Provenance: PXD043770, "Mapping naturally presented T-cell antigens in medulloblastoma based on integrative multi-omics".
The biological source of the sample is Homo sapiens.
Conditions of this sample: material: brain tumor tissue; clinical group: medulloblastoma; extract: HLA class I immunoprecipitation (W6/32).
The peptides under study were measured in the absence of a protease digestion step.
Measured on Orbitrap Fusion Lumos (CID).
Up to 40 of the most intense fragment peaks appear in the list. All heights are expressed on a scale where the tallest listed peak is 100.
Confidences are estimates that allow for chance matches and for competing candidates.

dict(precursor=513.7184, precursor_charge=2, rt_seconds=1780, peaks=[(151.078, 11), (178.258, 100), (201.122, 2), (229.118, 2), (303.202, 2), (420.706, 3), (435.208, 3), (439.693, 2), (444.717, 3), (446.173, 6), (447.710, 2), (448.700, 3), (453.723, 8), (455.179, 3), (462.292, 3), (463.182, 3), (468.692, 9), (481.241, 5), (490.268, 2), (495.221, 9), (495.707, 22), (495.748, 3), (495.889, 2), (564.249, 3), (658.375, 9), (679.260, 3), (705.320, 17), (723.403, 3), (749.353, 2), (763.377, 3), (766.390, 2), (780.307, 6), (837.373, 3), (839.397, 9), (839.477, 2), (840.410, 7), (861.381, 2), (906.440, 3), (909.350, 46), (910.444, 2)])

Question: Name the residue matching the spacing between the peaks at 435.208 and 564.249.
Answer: Observed 129.041, residue mass 129.043, matched to glutamate (E).

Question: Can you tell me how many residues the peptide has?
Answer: Peptide length = 9 residues.

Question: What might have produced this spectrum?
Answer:
1. TVDM(ox)ESTEV, probability 99%

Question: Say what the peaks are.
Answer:
b2 201.122
y2-H2O 229.118
y4 435.208
b4 463.182
y5 564.249
b6 679.260
b7 780.307
y8-CH4SO 861.381
b8 909.350